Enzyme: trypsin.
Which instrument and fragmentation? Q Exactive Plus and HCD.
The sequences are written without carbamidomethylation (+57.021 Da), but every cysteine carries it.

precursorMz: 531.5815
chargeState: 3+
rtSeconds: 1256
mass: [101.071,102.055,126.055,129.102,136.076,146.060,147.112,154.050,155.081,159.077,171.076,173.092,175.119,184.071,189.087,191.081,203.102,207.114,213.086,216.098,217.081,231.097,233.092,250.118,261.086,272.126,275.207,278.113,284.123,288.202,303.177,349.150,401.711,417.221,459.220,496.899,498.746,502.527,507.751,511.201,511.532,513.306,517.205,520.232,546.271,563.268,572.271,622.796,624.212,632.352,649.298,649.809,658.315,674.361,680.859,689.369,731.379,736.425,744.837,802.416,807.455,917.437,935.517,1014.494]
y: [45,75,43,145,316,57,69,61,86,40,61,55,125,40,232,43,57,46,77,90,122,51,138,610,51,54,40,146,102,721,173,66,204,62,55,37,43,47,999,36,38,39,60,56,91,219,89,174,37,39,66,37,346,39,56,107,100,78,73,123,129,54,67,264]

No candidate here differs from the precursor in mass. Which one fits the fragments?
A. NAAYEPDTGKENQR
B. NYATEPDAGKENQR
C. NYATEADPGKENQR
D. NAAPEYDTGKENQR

B = NYATEPDAGKENQR. Matches (b and y ions) = 6 for A, 16 for B, 13 for C and 6 for D.

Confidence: 0.99
Interpreted peaks:
101.071,imm Q
102.055,imm E
136.076,imm Y
155.081,AT-H2O internal
173.092,AT internal
175.119,y1
203.102,TE-CO internal
213.086,PD internal
231.097,TE internal
250.118,a2
261.086,b2-NH3
278.113,b2
284.123,PDA internal
303.177,y2
349.150,b3
401.711,y7^2+
417.221,y3
459.220,y8^2+
498.746,y9-H2O^2+
507.751,y9^2+
563.268,y10-H2O^2+
572.271,y10^2+
622.796,y11^2+
658.315,y12^2+
674.361,y5
731.379,y6
802.416,y7
917.437,y8
1014.494,y9